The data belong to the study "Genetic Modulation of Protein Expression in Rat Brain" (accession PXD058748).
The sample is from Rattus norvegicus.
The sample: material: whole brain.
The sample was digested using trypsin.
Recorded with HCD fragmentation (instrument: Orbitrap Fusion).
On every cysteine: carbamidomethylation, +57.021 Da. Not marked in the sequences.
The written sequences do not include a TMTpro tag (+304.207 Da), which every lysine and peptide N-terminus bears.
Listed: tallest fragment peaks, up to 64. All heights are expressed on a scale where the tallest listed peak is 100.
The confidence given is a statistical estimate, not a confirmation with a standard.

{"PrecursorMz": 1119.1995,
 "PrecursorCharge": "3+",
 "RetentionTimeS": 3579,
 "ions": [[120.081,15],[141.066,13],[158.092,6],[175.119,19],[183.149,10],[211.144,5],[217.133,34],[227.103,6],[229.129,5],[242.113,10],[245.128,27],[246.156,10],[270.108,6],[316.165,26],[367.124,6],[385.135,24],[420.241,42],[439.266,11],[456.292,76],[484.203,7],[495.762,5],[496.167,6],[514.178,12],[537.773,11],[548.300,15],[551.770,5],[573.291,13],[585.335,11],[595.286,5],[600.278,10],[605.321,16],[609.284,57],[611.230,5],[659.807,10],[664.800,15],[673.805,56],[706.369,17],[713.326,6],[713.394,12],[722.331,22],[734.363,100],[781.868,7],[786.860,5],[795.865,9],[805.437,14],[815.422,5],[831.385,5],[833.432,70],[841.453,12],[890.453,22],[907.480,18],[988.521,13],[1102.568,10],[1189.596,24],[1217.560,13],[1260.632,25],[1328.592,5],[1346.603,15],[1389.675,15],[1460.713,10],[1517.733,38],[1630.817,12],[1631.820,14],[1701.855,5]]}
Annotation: y1 at 175.119, y2 at 246.156, y4 at 456.292, y5 at 585.335, y6 at 713.394, y7 at 841.453, y8 at 988.521, y9 at 1102.568, y10 at 1189.596, y11 at 1260.632, y12 at 1389.675, y13 at 1460.713, y14 at 1517.733, y15 at 1630.817, y16 at 1701.855, b1 at 420.241, b2 at 548.300, b3 at 605.321, b4 at 734.363, b5 at 833.432, b6 at 890.453, y1-NH3 at 158.092, y2-NH3 at 229.129, y4-NH3 at 439.266, b5-H2O at 815.422, b9-CH4SO at 1217.560, b10-CH4SO at 1346.603, a4 at 706.369, a5 at 805.437, internal PI-CO at 183.149, internal PI at 211.144, internal PF-CO at 217.133, internal EP at 227.103, internal PF at 245.128, internal PFA at 316.165, imm(F) at 120.081, y15+i at 1631.820
Leading candidate: DQGEVGM(ox)EDEPFALGAEASNFQQEPIAR (99%)
PTMs: oxidation on M7
Chemical formula: C137[13C]7H220N36[15N]2O52S
Protein match: Synaptopodin (Synpo, Q9Z327)
Taxon: Rattus norvegicus
Precursor neutral mass: 3354.577 Da
Stretches of unproven order: M7-F12, P25-I26